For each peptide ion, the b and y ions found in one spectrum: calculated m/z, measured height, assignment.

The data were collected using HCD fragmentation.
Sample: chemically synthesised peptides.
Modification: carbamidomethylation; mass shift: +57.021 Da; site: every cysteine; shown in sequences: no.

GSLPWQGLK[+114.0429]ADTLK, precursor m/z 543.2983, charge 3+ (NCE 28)
145.061[20] = b2
147.113[20] = y1
258.145[10] = b3
260.197[10] = y2
361.245[20] = y3
395.227[30] = y6 2+
476.271[30] = y4
480.280[20] = y8 2+
544.309[10] = y9 2+
547.309[50] = y5
637.349[60] = y10 2+
685.875[999] = y11 2+
741.391[20] = b13 2+
742.417[90] = y12 2+
789.446[40] = y6
902.531[10] = y7
959.552[80] = y8
1087.611[60] = y9

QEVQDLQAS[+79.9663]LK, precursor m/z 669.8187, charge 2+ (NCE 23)
147.113[240] = y1
258.108[549] = b2
357.177[539] = b3
427.195[310] = y3
485.235[90] = b4
491.734[370] = y8 2+
498.232[500] = y4
541.268[470] = y9 2+
626.291[430] = y5
713.346[140] = b6
739.375[310] = y6
854.402[999] = y7
982.461[280] = y8
1081.529[679] = y9

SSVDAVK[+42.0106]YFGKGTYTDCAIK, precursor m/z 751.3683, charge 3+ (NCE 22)
147.113[60] = y1
175.071[100] = b2
389.167[60] = b4
435.705[20] = y7 2+
460.204[80] = b5
559.272[60] = b6
578.787[20] = y10 2+
606.292[20] = y5
607.298[110] = y11 2+
641.327[30] = b12 2+
680.832[100] = y12 2+
691.851[50] = b13 2+
707.339[100] = y6
729.378[70] = b7
762.364[260] = y13 2+
847.416[559] = y14 2+
870.403[170] = y7
896.951[370] = y15 2+
932.469[350] = y16 2+
971.450[30] = y8
989.983[999] = y17 2+
1028.472[70] = y9
1039.510[420] = b9
1083.033[20] = y19 2+

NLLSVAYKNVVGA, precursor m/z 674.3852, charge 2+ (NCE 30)
147.076[250] = y2
228.134[999] = b2
246.145[210] = y3
341.218[809] = b3
428.250[150] = b4
502.282[130] = b9 2+
527.319[40] = b5
551.816[110] = b10 2+
587.351[210] = y6
598.356[70] = b6
617.364[60] = y12 2+
750.414[340] = y7
761.419[80] = b7
821.452[420] = y8
889.514[100] = b8
920.520[240] = y9
1003.557[350] = b9
1007.552[470] = y10
1102.625[500] = b10
1120.636[240] = y11

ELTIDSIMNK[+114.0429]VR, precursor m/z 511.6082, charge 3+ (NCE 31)
175.119[210] = y1
243.134[100] = b2
258.666[10] = y3 2+
274.187[330] = y2
315.688[40] = y4 2+
344.182[30] = b3
381.208[130] = y5 2+
437.750[110] = y6 2+
457.266[10] = b4
481.266[90] = y7 2+
516.325[240] = y3
538.779[230] = y8 2+
572.293[10] = b5
595.322[90] = y9 2+
630.368[879] = y4
645.845[80] = y10 2+
659.325[40] = b6
761.409[999] = y5
874.493[120] = y6
961.525[130] = y7
1076.552[300] = y8

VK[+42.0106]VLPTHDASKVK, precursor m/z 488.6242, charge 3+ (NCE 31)
147.113[160] = y1
246.181[70] = y2
270.181[649] = b2
369.250[190] = b3
392.719[200] = y7 2+
443.243[80] = y8 2+
461.308[30] = y4
482.334[80] = b4
491.769[999] = y9 2+
532.345[100] = y5
548.311[370] = y10 2+
597.846[250] = y11 2+
609.846[30] = b11 2+
647.372[190] = y6
680.434[10] = b6
682.898[260] = y12 2+
784.431[120] = y7
885.479[80] = y8
982.532[420] = y9
1095.616[60] = y10

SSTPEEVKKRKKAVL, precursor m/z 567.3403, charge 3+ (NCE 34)
132.102[30] = y1
175.071[80] = b2
231.170[10] = y2
430.302[20] = y4
535.382[30] = y9 2+
599.903[90] = y10 2+
664.425[130] = y11 2+
712.951[999] = y12 2+
714.498[20] = y6
763.475[180] = y13 2+
806.991[40] = y14 2+
842.593[20] = y7
970.688[20] = y8
1069.757[10] = y9